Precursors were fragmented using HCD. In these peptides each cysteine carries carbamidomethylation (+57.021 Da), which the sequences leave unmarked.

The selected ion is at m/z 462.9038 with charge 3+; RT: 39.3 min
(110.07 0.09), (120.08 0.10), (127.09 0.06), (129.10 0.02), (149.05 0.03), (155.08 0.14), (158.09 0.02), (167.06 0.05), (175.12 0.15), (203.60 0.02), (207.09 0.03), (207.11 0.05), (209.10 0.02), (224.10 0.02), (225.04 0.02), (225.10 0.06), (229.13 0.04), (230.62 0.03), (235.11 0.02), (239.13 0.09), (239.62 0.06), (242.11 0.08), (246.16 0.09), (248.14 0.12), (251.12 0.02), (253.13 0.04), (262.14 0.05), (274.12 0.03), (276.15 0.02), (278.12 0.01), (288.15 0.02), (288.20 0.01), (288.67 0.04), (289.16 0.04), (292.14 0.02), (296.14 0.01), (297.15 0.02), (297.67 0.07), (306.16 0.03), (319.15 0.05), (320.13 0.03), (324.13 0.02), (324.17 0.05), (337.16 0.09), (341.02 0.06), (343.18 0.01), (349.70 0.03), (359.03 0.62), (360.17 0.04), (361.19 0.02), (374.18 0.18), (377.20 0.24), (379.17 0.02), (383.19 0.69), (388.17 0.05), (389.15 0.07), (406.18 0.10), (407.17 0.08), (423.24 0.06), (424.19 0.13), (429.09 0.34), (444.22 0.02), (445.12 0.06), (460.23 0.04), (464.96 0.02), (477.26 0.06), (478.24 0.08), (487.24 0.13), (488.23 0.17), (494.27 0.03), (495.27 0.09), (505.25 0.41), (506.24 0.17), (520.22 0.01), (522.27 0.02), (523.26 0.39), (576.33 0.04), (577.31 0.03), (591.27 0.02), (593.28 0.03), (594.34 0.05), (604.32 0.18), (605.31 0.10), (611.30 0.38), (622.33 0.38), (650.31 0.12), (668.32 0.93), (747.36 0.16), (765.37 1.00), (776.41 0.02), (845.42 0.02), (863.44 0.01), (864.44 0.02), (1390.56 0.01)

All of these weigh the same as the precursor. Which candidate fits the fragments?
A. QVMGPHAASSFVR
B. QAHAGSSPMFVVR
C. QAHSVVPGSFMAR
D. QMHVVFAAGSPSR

Choose C, QAHSVVPGSFMAR.

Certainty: almost certain
Assignments: {"y7+": 765.37, "y6+": 668.32, "y7++": 383.19, "b5-H2O+": 505.25, "b5+": 523.26, "y5+": 611.30, "b6+": 622.33, "y3+": 377.20, "y7-H2O++": 374.18, "b6-H2O+": 604.32, "y7-H2O+": 747.36, "y1+": 175.12, "PG internal": 155.08, "b4+": 424.19, "y6-H2O+": 650.31, "Imm-F": 120.08, "b4-H2O+": 406.18, "b6-NH3+": 605.31, "b3+": 337.16, "Imm-H": 110.07, "y2+": 246.16, "a5+": 495.27, "PGS internal": 242.11, "b4-NH3+": 407.17, "PG-CO internal": 127.09, "HS internal": 225.10, "b5++": 262.14, "b3-H2O+": 319.15, "SF-CO internal": 207.11, "HSV internal": 324.17, "y2-NH3+": 229.13, "y3-NH3+": 360.17, "b5-H2O++": 253.13, "b3-NH3+": 320.13, "HS-H2O internal": 207.09, "y5++": 306.16, "y5-H2O+": 593.28, "AH internal": 209.10, "PGS-H2O internal": 224.10, "y5-H2O++": 297.15, "y1-NH3+": 158.09, "b8+": 776.41, "b9-H2O+": 845.42, "y8+": 864.44, "b4-H2O++": 203.60, "SF internal": 235.11, "b9+": 863.44, "AHS-H2O internal": 278.12, "AHS internal": 296.14, "PGSFM internal": 520.22}